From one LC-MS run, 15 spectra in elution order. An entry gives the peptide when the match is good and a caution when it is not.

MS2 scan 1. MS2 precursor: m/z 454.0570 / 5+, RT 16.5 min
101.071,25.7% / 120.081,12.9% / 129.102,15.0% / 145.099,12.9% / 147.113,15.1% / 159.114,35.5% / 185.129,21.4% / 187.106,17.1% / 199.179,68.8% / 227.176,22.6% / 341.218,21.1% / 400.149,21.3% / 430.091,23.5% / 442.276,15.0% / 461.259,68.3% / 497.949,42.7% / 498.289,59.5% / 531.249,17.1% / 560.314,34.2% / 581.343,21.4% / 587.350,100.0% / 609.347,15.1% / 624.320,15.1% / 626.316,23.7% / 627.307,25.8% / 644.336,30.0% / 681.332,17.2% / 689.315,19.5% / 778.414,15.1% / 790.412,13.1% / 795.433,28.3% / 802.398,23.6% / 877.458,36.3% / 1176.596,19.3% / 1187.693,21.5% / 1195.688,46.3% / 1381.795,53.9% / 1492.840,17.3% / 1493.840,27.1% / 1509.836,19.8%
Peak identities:
147.113 → y1 +K
587.350 → y5
1195.688 → y11
1381.795 → y13 +SV
1509.836 → y14 +Q
227.176 → b2 +LI
341.218 → b3 +N
129.102 → y1-H2O
626.316 → b6-H2O
199.179 → a2
442.276 → internal SVVR
101.071 → imm Q
Putative peptide: LINSSEIQSVVRPAGQPSQKK (very likely)
Modifications: none

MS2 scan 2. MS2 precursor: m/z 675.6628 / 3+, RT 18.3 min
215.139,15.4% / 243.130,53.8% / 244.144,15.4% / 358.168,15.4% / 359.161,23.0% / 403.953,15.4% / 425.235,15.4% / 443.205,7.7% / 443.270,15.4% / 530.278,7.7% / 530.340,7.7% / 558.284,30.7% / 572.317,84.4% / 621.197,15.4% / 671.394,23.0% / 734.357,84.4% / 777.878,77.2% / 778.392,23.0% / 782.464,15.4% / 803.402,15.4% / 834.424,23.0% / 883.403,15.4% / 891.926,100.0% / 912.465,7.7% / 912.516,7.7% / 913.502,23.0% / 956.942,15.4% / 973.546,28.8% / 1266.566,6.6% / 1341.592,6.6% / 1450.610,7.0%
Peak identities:
572.317 → y5
671.394 → y6 +V
734.357 → y13^2+
777.878 → y14^2+ +S
834.424 → y15^2+ +L
891.926 → y16^2+ +D
243.130 → b2 +LE
358.168 → b3 +D
558.284 → b5 +LS
244.144 → y2-H2O
1266.566 → y11-NH3
883.403 → y16-NH3^2+
215.139 → a2
Putative peptide: LEDLSPSTHNMEVPNVSR (very likely)
Modifications: none

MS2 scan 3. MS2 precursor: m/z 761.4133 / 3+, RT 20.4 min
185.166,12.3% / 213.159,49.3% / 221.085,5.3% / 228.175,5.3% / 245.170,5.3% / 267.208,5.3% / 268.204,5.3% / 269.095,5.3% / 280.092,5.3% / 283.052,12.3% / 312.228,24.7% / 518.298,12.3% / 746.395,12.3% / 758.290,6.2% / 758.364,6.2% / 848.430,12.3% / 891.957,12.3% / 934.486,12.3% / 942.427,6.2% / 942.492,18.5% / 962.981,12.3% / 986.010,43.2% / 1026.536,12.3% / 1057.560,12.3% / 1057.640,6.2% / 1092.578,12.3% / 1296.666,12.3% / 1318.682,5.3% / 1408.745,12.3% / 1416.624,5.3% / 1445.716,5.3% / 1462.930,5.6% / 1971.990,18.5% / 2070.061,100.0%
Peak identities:
518.298 → y4
746.395 → y6 +LD
1057.560 → y9 +PVD
1408.745 → y12 +LHT
891.957 → y16^2+
942.492 → y17^2+ +T
986.010 → y18^2+ +S
2070.061 → y19 +V
213.159 → b2 +VI
312.228 → b3 +V
1026.536 → y19-H2O^2+
185.166 → a2
Putative peptide: VIVSTSSSLLHTPVDLDNEKK (very likely)
Modifications: none

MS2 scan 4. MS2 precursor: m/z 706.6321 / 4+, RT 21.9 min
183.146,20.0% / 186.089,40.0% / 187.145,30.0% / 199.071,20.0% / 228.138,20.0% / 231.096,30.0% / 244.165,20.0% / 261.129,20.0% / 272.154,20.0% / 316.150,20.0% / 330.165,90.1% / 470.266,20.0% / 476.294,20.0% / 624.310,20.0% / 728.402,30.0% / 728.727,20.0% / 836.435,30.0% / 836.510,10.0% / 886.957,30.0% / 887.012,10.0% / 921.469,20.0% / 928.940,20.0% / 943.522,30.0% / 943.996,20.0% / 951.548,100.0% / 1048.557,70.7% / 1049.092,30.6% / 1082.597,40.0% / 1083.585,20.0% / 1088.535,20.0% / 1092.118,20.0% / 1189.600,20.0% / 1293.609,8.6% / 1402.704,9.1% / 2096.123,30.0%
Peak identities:
836.435 → y15^2+
886.957 → y16^2+ +T
943.522 → y17^2+ +L
2096.123 → y19 +PI
1092.118 → y20^2+ +S
728.402 → y20^3+
186.089 → b2 +NA
1083.585 → y20-NH3^2+
624.310 → b6-NH3
921.469 → b9-NH3
316.150 → internal DLS
Putative peptide: NANIDLSPILTPAHTIRPGVATHC(cam)VR (toss-up)

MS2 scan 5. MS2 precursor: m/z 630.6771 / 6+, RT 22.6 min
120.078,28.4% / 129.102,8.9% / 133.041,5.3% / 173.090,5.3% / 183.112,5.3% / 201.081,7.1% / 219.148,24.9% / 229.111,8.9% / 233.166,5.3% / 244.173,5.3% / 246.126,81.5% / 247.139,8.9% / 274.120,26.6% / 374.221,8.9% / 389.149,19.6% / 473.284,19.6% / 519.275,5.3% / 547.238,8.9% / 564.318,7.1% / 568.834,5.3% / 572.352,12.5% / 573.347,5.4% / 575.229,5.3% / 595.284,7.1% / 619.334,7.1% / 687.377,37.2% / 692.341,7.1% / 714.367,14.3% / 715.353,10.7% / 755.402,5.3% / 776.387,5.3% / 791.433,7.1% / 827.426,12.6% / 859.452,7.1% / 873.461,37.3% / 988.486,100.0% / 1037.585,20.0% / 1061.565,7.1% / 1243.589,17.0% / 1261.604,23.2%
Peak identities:
714.367 → y6
827.426 → y7 +L
1037.585 → y9 +PL
568.834 → y10^2+ +V
247.139 → b2 +FV
129.102 → y1-H2O
219.148 → a2
120.078 → imm F
Putative peptide: FVAEVANTNPVHEKVTVVGGHSGVTIVPLLSQTNHK (toss-up)

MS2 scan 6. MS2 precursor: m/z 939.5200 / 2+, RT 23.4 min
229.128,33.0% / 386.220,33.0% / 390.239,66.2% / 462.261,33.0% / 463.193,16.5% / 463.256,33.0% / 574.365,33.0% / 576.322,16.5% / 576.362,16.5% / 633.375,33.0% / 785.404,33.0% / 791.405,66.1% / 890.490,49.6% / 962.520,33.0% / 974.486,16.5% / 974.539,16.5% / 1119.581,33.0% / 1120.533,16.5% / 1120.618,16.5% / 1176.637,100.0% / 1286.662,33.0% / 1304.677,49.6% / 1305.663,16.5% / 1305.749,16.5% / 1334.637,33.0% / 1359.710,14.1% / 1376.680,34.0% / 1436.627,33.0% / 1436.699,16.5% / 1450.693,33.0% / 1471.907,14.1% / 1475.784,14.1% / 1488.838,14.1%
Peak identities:
463.256 → y4
890.490 → y9
1119.581 → y12 +GTA
1176.637 → y13 +G
1304.677 → y14 +Q
390.239 → b3 +LLY
574.365 → b5 +LA
1286.662 → y14-H2O
Putative peptide: LLYLAQGGTAVGTGLNTTK (very likely)
Modifications: none

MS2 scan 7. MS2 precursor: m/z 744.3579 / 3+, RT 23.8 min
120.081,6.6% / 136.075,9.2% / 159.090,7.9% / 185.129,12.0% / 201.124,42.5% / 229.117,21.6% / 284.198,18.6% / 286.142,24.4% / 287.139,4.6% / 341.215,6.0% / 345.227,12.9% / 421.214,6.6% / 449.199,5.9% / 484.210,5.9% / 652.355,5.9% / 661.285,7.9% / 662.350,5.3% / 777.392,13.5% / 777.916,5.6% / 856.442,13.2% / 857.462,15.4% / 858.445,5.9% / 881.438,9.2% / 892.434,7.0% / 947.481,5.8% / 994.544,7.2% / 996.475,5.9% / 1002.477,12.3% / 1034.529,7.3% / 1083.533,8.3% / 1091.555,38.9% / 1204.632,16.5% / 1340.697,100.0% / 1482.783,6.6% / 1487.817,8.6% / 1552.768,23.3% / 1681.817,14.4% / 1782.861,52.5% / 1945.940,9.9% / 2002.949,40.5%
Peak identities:
345.227 → y3 +VAR
1340.697 → y12
1552.768 → y14 +PD
1681.817 → y15 +E
1782.861 → y16 +T
1945.940 → y17 +Y
2002.949 → y18 +G
229.117 → b2 +DL
286.142 → b3 +G
449.199 → b4 +Y
661.285 → b6-H2O
201.124 → a2
136.075 → imm Y
Putative peptide: DLGYTEPDPRDDLNGLDVAR (very likely)
Modifications: none

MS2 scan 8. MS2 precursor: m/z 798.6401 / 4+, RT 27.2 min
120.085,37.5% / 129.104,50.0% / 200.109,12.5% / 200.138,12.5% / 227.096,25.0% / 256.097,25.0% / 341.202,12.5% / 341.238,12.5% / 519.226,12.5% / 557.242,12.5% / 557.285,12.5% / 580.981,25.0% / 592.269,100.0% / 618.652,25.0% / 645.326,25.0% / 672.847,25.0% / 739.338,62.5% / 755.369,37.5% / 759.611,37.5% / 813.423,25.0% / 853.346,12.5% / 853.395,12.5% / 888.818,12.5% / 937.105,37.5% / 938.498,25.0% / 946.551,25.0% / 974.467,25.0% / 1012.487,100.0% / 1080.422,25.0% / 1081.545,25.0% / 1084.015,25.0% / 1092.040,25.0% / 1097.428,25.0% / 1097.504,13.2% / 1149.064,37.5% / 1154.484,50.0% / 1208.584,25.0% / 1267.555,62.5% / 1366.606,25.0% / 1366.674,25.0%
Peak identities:
592.269 → y6
739.338 → y7 +F
853.395 → y8 +N
1097.428 → y10 +DE
1154.484 → y11 +G
1267.555 → y12 +I
1366.606 → y13 +V
645.326 → y18^3+
937.105 → y26^3+
1012.487 → y28^3+ +PE
1080.422 → y10-NH3
129.104 → a2
Putative peptide: GVPEVAAEYRDAGKPWVVIGDENFGEGSSR (very likely)
Modifications: none

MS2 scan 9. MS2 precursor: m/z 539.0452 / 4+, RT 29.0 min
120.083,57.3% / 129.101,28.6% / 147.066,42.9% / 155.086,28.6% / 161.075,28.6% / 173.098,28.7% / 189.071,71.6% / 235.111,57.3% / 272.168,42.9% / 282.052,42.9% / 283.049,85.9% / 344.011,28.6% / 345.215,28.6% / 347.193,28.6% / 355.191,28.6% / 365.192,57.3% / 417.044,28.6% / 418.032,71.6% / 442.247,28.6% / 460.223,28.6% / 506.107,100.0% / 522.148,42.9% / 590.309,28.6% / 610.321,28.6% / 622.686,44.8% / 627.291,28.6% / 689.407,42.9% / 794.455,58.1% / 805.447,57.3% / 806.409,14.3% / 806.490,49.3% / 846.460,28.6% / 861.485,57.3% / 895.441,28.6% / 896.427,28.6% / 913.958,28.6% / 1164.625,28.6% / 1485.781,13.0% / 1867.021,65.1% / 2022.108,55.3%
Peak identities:
689.407 → y6
861.485 → y8 +TA
1164.625 → y11 +MTA
622.686 → y18^3+
189.071 → b2 +MG
805.447 → b8
161.075 → a2
Putative peptide: MGVPIHAVLAMTATATDKIGR (toss-up); else MGVPIHAVIAMTATATDKIGR (toss-up)
The I/L forms fit the peaks equally well.

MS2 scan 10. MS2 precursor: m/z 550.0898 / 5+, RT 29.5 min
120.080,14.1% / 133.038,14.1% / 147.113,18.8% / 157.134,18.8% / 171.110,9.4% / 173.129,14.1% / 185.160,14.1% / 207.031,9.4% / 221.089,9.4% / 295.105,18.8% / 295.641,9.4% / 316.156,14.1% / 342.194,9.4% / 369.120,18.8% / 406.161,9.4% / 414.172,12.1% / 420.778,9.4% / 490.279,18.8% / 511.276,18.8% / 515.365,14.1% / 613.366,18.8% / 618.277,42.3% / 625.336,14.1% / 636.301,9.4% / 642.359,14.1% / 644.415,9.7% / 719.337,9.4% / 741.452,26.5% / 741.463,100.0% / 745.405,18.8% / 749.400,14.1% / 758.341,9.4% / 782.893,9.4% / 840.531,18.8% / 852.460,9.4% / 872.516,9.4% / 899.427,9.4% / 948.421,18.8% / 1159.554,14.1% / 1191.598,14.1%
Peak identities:
147.113 → y1 +K
515.365 → y4 +VLR
644.415 → y5 +E
741.463 → y6 +P
840.531 → y7 +V
741.452 → y13^2+
618.277 → b5
157.134 → a2
Putative peptide: ALC(cam)C(cam)ILENYQKEDGLVVPEVLRK (very likely)
Modifications: carbamidomethylation on C3 and carbamidomethylation on C4

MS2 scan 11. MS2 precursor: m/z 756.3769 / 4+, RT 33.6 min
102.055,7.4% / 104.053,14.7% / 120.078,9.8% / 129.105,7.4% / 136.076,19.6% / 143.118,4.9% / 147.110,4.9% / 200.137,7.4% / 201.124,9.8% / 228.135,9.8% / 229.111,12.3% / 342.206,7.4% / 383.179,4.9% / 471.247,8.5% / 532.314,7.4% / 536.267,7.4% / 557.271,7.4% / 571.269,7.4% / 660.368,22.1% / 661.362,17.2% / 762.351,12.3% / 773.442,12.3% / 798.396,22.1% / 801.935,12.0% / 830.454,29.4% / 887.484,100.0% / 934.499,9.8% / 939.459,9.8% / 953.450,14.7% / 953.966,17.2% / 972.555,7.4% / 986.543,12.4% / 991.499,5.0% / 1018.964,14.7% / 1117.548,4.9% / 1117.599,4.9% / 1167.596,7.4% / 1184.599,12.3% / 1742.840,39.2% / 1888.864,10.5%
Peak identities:
147.110 → y1 +K
660.368 → y6
773.442 → y7 +I
830.454 → y8 +G
887.484 → y9 +G
986.543 → y10 +V
1117.599 → y11 +M
342.206 → b3 +EVL
471.247 → b4 +E
536.267 → b9^2+
1184.599 → b10 +L
798.396 → b14^2+
1742.840 → b15 +F
953.450 → b16^2+ +Y
1018.964 → b17^2+ +M
200.137 → y4-NH3^2+
1888.864 → b16-NH3
102.055 → a1
201.124 → a2
228.135 → internal GGI
104.053 → imm M
120.078 → imm F
136.076 → imm Y
Putative peptide: EVLEGKYDHLPENAFYMVGGIEDVVAK (near certain)
Modifications: none

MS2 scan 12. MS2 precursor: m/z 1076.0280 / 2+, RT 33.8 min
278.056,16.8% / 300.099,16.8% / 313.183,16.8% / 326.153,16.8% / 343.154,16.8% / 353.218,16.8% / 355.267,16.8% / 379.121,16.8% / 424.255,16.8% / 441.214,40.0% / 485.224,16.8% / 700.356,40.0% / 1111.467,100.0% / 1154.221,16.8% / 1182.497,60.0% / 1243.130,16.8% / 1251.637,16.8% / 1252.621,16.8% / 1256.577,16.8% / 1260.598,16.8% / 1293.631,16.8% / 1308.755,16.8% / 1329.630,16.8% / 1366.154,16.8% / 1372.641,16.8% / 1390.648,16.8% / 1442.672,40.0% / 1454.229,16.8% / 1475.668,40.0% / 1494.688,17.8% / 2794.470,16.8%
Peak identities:
441.214 → y3 +M(ox)FK
1111.467 → y9
1182.497 → y10 +A
1442.672 → y12 +FI
Putative peptide: VVAINDPFIAADYASYM(ox)FK (toss-up)

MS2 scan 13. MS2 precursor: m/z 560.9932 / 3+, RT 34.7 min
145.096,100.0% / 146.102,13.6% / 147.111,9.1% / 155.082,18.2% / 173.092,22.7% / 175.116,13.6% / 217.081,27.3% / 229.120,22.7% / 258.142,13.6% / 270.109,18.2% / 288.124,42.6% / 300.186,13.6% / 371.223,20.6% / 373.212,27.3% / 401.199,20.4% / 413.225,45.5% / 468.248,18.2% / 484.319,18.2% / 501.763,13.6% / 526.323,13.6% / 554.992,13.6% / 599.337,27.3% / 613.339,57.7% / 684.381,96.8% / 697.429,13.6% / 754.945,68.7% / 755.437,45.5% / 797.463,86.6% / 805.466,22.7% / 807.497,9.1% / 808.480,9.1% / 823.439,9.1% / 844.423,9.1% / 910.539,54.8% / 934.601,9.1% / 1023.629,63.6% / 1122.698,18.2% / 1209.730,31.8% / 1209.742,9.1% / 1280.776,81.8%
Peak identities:
175.116 → y1 +R
413.225 → y3 +HT
613.339 → y5 +SL
684.381 → y6 +A
797.463 → y7 +L
910.539 → y8 +L
1023.629 → y9 +L
1122.698 → y10 +V
1209.730 → y11 +S
1280.776 → y12 +A
697.429 → y13^2+ +L
754.945 → y14^2+ +D
805.466 → y15^2+ +T
173.092 → b2 +AT
288.124 → b3 +D
401.199 → b4 +L
155.082 → b2-H2O
270.109 → b3-H2O
145.096 → a2
554.992 → precursor-H2O^3+
217.081 → internal TD
229.120 → internal DL
258.142 → internal ASV
Putative peptide: ATDLASVLLLASLHTR (near certain)
Modifications: none

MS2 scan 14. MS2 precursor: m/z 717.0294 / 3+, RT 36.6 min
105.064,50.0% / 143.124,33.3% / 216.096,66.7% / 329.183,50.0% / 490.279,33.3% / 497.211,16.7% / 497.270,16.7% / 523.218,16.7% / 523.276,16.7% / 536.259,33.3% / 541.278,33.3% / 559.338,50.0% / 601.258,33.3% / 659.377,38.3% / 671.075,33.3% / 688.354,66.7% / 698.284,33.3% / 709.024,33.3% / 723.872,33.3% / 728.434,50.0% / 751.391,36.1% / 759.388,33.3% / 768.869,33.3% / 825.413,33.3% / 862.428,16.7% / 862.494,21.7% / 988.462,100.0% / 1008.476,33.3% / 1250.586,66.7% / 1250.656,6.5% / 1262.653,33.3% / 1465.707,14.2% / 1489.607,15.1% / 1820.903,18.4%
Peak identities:
541.278 → y5
688.354 → y6 +F
759.388 → y7 +A
988.462 → y9 +ND
1250.586 → y11 +YV
1820.903 → y17
216.096 → b2 +SQ
329.183 → b3 +L
523.276 → y5-H2O
Putative peptide: SQLTALADVYVNDAFGTAHR (very likely)
Modifications: none

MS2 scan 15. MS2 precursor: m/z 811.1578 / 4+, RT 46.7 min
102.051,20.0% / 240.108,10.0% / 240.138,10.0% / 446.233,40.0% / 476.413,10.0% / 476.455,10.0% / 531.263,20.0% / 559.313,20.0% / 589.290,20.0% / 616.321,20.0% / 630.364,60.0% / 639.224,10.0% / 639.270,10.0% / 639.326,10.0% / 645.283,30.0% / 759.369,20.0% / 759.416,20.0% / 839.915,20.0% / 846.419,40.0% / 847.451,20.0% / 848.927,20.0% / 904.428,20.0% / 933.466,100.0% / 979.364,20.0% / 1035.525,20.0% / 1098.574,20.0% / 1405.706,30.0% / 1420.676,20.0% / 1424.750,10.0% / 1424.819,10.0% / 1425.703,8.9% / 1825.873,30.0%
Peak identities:
446.233 → y4
559.313 → y5 +L
630.364 → y6 +A
846.419 → y8 +SE
933.466 → y9 +S
848.927 → b15^2+
1825.873 → b16 +E
645.283 → b6-H2O
839.915 → b15-H2O^2+
904.428 → b16-H2O^2+
Putative peptide: ATVDEFPLC(cam)IHLVSNELEQLSSEALEAAR (very likely)
Modifications: carbamidomethylation on C9

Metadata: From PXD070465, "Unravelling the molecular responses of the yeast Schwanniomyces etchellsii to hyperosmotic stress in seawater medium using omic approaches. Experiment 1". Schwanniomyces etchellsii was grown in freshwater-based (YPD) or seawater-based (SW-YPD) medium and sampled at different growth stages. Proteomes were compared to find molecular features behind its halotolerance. Recorded for this sample: organism: Schwanniomyces etchellsii; strain: CECT 11406; material: yeast cells. Peptides were produced with trypsin as the protease. Instrument = TripleTOF 6600+.